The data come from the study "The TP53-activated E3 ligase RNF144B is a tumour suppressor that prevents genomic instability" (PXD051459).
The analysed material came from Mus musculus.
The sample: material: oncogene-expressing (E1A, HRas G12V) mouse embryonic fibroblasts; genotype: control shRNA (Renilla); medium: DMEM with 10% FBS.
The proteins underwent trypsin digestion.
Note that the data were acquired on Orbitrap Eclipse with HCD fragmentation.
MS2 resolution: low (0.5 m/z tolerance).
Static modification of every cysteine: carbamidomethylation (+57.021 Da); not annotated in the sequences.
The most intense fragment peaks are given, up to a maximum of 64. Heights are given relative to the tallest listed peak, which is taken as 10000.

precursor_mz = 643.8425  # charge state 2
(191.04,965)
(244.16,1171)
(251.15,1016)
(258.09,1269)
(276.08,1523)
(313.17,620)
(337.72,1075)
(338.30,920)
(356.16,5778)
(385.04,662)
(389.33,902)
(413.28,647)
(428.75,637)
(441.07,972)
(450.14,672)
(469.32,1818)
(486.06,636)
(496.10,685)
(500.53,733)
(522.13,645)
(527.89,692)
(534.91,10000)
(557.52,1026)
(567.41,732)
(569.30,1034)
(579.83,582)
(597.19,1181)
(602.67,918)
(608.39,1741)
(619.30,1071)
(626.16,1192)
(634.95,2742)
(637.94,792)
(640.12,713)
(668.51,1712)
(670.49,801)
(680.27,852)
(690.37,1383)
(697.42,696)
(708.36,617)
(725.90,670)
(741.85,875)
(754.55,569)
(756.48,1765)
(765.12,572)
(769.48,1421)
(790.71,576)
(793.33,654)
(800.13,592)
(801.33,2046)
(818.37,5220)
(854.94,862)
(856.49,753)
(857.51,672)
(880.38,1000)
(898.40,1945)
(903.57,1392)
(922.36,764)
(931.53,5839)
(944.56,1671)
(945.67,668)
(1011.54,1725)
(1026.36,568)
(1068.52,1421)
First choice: AFHLQATEIEK
Certainty: 99%
Modified residues: none
Formula: C58H91N15O18
Intensity explained: 58%
Bond coverage: 9 of 10
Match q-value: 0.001
Protein match: Protein RRP5 homolog (Pdcd11, Q6NS46)
Measured neutral mass: 1285.670 Da
Termini: one end was not made by the enzyme
Fragment ions:
m/z 191.04: a2
m/z 258.09: y2-H2O
m/z 276.08: y2
m/z 338.30: b3-H2O
m/z 356.16: b3
m/z 389.33: y3
m/z 469.32: b4
m/z 534.91: y9^2+
m/z 569.30: a5
m/z 597.19: b5
m/z 608.39: y10^2+
m/z 619.30: y5
m/z 634.95: parent-H2O^2+
m/z 690.37: y6
m/z 769.48: b7
m/z 818.37: y7
m/z 880.38: b8-H2O
m/z 898.40: b8
m/z 931.53: y8
m/z 1011.54: b9
m/z 1068.52: y9